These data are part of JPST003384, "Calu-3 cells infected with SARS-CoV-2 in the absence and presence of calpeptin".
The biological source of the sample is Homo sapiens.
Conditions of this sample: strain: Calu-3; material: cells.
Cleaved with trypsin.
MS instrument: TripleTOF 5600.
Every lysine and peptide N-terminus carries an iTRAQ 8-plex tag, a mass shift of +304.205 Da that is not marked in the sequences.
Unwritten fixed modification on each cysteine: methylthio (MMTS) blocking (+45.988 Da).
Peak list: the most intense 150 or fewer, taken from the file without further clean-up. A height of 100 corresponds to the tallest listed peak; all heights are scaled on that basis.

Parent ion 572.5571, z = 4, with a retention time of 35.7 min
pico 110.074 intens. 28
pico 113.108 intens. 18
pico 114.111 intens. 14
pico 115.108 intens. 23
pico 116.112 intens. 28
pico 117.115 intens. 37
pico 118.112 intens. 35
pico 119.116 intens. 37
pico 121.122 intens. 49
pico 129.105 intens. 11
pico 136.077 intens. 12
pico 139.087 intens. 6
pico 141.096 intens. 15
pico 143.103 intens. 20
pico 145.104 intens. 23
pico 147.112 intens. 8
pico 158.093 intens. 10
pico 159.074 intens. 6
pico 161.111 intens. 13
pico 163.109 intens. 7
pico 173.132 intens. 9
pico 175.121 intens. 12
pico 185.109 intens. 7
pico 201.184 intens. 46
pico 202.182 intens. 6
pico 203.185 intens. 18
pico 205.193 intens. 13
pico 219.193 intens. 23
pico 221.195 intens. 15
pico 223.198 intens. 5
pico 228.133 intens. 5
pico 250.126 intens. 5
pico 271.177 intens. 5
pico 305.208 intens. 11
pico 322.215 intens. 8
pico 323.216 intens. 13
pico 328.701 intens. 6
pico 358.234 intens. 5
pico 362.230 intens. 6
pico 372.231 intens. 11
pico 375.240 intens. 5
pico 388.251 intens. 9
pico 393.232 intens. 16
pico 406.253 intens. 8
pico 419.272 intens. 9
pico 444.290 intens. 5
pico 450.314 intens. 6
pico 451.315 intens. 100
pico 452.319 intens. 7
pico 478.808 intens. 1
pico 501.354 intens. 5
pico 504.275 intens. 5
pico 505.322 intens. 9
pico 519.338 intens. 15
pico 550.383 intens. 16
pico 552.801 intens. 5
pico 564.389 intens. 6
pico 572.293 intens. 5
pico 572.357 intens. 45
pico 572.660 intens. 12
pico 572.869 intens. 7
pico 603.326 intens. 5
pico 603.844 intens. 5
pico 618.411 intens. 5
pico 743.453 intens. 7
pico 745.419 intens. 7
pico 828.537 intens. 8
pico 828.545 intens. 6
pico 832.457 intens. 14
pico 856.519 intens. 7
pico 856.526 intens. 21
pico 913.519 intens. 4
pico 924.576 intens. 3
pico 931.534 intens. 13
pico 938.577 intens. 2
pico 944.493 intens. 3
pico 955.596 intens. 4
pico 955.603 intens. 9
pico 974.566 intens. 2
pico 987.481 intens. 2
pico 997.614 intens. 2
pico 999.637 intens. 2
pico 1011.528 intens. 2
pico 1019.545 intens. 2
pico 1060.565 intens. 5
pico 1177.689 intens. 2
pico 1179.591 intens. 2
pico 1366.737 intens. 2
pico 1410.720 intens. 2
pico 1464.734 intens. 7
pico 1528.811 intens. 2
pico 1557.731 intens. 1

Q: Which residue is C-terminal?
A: K, that is, lysine.

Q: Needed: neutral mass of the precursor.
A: 2286.199 Da, i.e. (m/z − 1.00728) × 4.

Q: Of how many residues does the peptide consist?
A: 16 amino acid residues.

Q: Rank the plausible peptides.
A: RGPQLVCTGSDDGTVK
Confidence: 99%

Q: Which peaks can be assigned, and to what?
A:
  451.315 y1
  121.122 tag reporter
  117.115 tag reporter
  119.116 tag reporter
  118.112 tag reporter
  116.112 tag reporter
  115.108 tag reporter
  856.526 b5
  113.108 tag reporter
  550.383 y2
  114.111 tag reporter
  372.231 b4++
  828.537 a5
  743.453 b4
  1464.734 b11
  452.319 y1 iso1
  504.275 y7-H2O++
  552.801 b7++
  603.326 b8++
  955.596 b6
  938.577 b6-NH3

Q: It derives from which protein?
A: U5 small nuclear ribonucleoprotein 40 kDa protein (SNRNP40, Q96DI7), residues 162 to 177.

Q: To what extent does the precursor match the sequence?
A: The calculated value is m/z 572.5553, and the resulting error is +3.1 ppm.

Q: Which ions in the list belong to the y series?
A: y1 and y2.

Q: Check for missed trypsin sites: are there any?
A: The sequence shows 1: after R1.